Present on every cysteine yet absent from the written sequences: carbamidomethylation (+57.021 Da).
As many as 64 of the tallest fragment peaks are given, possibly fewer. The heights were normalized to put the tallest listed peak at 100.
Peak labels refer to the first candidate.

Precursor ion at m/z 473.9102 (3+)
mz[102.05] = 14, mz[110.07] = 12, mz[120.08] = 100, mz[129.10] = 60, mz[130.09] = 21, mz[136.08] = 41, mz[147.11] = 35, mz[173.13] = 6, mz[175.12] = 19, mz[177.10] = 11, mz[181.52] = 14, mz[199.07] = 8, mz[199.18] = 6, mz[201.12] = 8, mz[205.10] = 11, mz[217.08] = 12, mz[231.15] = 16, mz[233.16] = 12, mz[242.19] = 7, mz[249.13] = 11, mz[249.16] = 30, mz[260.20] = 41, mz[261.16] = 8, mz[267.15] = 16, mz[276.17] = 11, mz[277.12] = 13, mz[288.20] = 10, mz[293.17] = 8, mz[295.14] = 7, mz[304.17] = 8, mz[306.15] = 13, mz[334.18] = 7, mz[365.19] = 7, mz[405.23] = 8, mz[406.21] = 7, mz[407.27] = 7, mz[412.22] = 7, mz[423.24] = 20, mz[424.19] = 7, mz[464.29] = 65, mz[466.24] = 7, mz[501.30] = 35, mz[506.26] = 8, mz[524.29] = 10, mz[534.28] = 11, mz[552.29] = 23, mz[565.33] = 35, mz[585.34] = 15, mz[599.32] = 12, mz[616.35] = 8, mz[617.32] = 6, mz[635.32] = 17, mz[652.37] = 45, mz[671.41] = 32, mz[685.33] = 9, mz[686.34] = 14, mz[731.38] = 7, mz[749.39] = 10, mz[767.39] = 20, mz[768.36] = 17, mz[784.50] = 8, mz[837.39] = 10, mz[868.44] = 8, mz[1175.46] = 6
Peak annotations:
| m/z | ion |
|---|---|
| 147.11 | y1 |
| 260.20 | y2 |
| 407.27 | y3 |
| 464.29 | y4 |
| 565.33 | y5 |
| 652.37 | y6 |
| 767.39 | y7 |
| 868.44 | y8 |
| 276.17 | b2 |
| 423.24 | b3 |
| 552.29 | b4 |
| 768.36 | b6 |
| 129.10 | y1-H2O |
| 130.09 | y1-NH3 |
| 242.19 | y2-H2O |
| 405.23 | b3-H2O |
| 406.21 | b3-NH3 |
| 534.28 | b4-H2O |
| 635.32 | b5-H2O |
| 524.29 | a4 |
| 177.10 | internal GF-CO |
| 199.07 | internal TD-H2O |
| 205.10 | internal GF |
| 217.08 | internal TD |
| 233.16 | internal FL-CO |
| 249.13 | internal FE-CO |
| 261.16 | internal FL |
| 267.15 | internal FF-CO |
| 277.12 | internal FE |
| 295.14 | internal FF |
| 306.15 | internal TGF |
| 424.19 | internal FFE |
| 102.05 | imm E |
| 120.08 | imm F |
Peptide call: KFFETDSTGFLK [0.99]
PTMs: none; Chemical formula: C67H98N14O20; Theoretical neutral mass: 1418.7082 Da; Bond coverage: 10 of 11; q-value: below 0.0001; Taxon: Toxoplasma gondii; Observed mass: 1418.709 Da; Order taken from the database: K1-F2

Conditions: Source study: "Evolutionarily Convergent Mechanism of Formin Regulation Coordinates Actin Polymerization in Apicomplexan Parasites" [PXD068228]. Species of origin: Toxoplasma gondii ME49. The sample: strain: ME49; extract: in-gel tryptic digest. Proteins were subjected to digestion with trypsin. Instrument used: Orbitrap Eclipse.